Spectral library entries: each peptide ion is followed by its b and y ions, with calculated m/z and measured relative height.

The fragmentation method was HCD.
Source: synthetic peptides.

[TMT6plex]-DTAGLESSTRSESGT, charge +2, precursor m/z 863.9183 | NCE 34
120.066 0.030 y1
177.087 0.030 y2
264.119 0.040 y3
345.197 1.000 b1
446.245 0.360 b2
480.194 0.020 y5
517.282 0.280 b3
574.303 0.310 b4
624.325 0.250 b10 2+
636.295 0.040 y6
641.299 0.010 y13 2+
667.841 0.050 b11 2+
687.387 0.250 b5
732.362 0.250 b12 2+
737.342 0.040 y7
775.878 0.080 b13 2+
804.389 0.140 b14 2+
816.430 0.300 b6
824.374 0.060 y8
903.462 0.100 b7
911.406 0.190 y9
990.494 0.070 b8
1040.449 0.080 y10
1091.542 0.040 b9
1153.533 0.040 y11
1210.555 0.130 y12
1281.592 0.110 y13
1382.639 0.140 y14

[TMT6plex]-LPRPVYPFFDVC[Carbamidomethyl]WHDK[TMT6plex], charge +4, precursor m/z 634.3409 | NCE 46
298.708 0.070 b3 2+
314.684 0.220 y3 2+
343.254 0.510 b1
376.276 1.000 y1
396.768 0.080 b5 2+
440.307 0.040 b2
478.300 0.260 b6 2+
491.303 0.780 y2
526.826 0.220 b7 2+
596.408 0.050 b3
600.361 0.250 b8 2+
628.362 0.370 y3
673.895 0.050 b9 2+
731.408 0.530 b10 2+
792.529 0.030 b5
814.441 0.070 y4
955.593 0.070 b6
1461.809 0.040 b10

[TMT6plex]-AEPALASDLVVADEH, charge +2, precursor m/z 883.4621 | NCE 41
156.077 1.000 y1
285.119 0.130 y2
301.207 0.270 b1
400.146 0.090 y3
430.250 0.480 b2
471.183 0.070 y4
527.303 0.060 b3
570.252 0.030 y5
598.340 0.330 b4
711.424 0.220 b5
782.461 0.070 b6
869.493 0.020 b7
984.520 0.290 b8
1097.604 0.070 b9
1196.672 0.020 b10

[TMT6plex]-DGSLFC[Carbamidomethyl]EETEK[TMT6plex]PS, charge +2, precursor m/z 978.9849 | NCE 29
203.103 0.050 y2
345.197 1.000 b1
402.219 0.090 b2
489.251 0.200 b3
560.361 0.240 y3
602.335 0.250 b4
689.403 0.070 y4
749.403 0.160 b5
790.451 0.120 y5
877.937 0.940 b11 2+
909.434 0.060 b6
919.493 0.070 y6
926.464 0.090 b12 2+
1038.476 0.070 b7
1048.536 0.070 y7
1167.519 0.100 b8
1208.567 0.050 y8
1355.635 0.050 y9
1397.609 0.090 b10
1612.773 0.050 y12

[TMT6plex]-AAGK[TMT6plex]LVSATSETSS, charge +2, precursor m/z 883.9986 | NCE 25
193.082 0.020 y2
294.130 0.050 y3
301.207 0.150 b1
372.244 0.100 b2
423.172 0.020 y4
429.266 0.020 b3
510.204 0.030 y5
543.358 0.180 b7 2+
578.876 0.260 b8 2+
611.252 0.050 y6
629.400 0.380 b9 2+
672.916 0.250 b10 2+
682.289 0.030 y7
737.438 0.990 b11 2+
769.321 0.090 y8
786.524 0.050 b4
787.961 1.000 b12 2+
831.477 0.850 b13 2+
868.389 0.020 y9
899.608 0.060 b5
998.676 0.120 b6
1085.708 0.040 b7
1156.745 0.030 b8
1257.793 0.020 b9
1395.753 0.010 y12
1473.868 0.010 b11

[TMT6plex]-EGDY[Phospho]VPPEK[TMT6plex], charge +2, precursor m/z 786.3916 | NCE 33
350.216 0.020 y4 2+
359.213 0.220 b1
376.276 0.240 y1
416.234 0.050 b2
505.318 0.030 y2
531.261 0.340 b3
602.371 0.140 y3
699.424 1.000 y4
774.291 0.200 b4
798.492 0.070 y5
873.359 0.480 b5
970.412 0.040 b6
1041.522 0.100 y6
1156.549 0.020 y7
1196.507 0.050 b8
1213.570 0.070 y8